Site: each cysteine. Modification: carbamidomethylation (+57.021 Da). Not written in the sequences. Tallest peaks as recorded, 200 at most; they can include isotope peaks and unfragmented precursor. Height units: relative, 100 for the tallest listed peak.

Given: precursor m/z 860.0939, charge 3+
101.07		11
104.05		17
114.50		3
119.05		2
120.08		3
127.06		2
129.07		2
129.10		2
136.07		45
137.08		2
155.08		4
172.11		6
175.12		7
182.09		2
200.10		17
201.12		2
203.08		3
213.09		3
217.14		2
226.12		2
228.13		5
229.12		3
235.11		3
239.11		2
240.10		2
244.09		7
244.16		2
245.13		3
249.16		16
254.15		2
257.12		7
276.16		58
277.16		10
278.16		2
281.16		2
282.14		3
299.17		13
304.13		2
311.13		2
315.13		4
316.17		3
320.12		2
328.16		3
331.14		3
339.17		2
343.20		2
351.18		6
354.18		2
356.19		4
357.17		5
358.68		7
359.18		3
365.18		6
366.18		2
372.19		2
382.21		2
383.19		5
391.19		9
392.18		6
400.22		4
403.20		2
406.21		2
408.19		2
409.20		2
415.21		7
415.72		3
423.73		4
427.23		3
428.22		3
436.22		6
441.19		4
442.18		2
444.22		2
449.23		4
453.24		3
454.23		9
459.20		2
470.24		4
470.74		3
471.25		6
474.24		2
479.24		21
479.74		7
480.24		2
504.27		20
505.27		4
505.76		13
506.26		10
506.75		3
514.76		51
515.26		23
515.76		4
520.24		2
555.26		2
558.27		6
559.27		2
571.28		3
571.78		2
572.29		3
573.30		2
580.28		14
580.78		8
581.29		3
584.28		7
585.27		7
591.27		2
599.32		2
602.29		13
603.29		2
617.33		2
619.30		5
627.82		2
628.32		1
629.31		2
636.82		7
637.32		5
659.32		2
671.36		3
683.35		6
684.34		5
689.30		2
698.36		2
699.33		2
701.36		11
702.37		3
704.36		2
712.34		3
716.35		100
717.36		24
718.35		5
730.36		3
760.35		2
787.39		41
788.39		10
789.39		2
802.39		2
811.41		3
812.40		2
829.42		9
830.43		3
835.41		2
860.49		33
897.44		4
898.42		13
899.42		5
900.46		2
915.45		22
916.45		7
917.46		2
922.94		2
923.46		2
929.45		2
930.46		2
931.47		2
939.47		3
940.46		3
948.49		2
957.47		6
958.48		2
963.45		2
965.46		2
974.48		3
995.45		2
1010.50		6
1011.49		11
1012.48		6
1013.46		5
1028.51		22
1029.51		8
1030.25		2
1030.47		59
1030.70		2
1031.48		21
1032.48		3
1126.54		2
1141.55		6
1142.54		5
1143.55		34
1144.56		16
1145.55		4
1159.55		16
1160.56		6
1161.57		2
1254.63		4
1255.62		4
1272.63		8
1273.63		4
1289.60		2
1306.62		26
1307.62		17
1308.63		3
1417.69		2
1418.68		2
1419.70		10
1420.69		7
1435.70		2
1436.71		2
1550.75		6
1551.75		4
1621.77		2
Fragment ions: 175.12 y1, 276.16 y2, 391.19 y3, 504.27 y4, 619.30 y5, 716.35 y6, 358.68 y6++, 787.39 y7, 915.45 y8, 1030.47 y9, 1143.55 y10, 572.29 y10++, 1306.62 y11, 1419.70 y12, 1550.75 y13, 1621.77 y14, 200.10 b2, 299.17 b3, 400.22 b4, 471.25 b5, 602.29 b6, 701.36 b7, 829.42 b8, 957.47 b9, 1028.51 b10, 1159.55 b11, 1272.63 b12, 1435.70 b13, 897.44 y8-H2O, 898.42 y8-NH3, 449.23 y8-H2O++, 1289.60 y11-NH3, 802.39 y14-H2O++, 182.09 b2-H2O, 281.16 b3-H2O, 282.14 b3-NH3, 382.21 b4-H2O, 383.19 b4-NH3, 453.24 b5-H2O, 454.23 b5-NH3, 584.28 b6-H2O, 585.27 b6-NH3, 683.35 b7-H2O, 684.34 b7-NH3, 811.41 b8-H2O, 939.47 b9-H2O, 940.46 b9-NH3, 1010.50 b10-H2O, 1011.49 b10-NH3, 1141.55 b11-H2O, 1254.63 b12-H2O, 1417.69 b13-H2O, 101.07 a1, 172.11 a2, 201.12 int. VT, 203.08 int. AM, 213.09 int. PD, 217.14 int. ML-CO, 228.13 int. VQ, 229.12 int. ID, 244.09 int. DQ, 245.13 int. ML, 249.16 int. LY-CO, 257.12 int. QQ, 277.16 int. LY, 304.13 int. TAM, 315.13 int. DQA, 316.17 int. AML, 328.16 int. QQA, 331.14 int. QAM, 343.20 int. AVTA, 356.19 int. VQQ, 357.17 int. IDQ, 392.18 int. YID, 403.20 int. VTAM, 408.19 int. MLY, 427.23 int. VQQA, 441.19 int. PDLD, 444.22 int. QAML, 459.20 int. QQAM, 520.24 int. YIDQ, 104.05 immonium M, 136.07 immonium Y, 137.08 immonium Y isotope, 278.16 int. LY isotope, 603.29 b6 isotope, 717.36 y6 isotope, 718.35 y6 2nd isotope, 788.39 y7 isotope, 789.39 y7 2nd isotope, 899.42 y8-NH3 isotope, 916.45 y8 isotope, 958.48 b9 isotope, 1029.51 b10 isotope, 1031.48 y9 isotope, 1032.48 y9 2nd isotope, 1144.56 y10 isotope, 1145.55 y10 2nd isotope, 1160.56 b11 isotope, 1161.57 b11 2nd isotope, 1255.62 b12-H2O isotope, 1273.63 b12 isotope, 1307.62 y11 isotope, 1308.63 y11 2nd isotope, 1436.71 b13 isotope, 1551.75 y13 isotope
Top candidate: QAVTAMVQQAMLYIDQAPDLDTR (confidence 99%)
Chemical formula: C110H180N30O37S2
Intensity explained: 71%
Backbone bonds with an ion: 21 of 22
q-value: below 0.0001
Residues the ladder does not order: Q1-A2

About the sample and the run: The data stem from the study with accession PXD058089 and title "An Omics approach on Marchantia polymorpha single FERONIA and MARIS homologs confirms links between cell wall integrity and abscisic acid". The sample originates from Marchantia polymorpha. Sample details: run type: fraction series; material: thallus with rhizoids; pooled conditions: Tak-1, Tak-2, Mpfer-1, Mpmri-1; extract: strong cation exchange fractionation; fraction: SCX fraction 8. The enzyme used for digestion was trypsin. Mass spectrometer: Q Exactive Plus. Fragmentation method: HCD.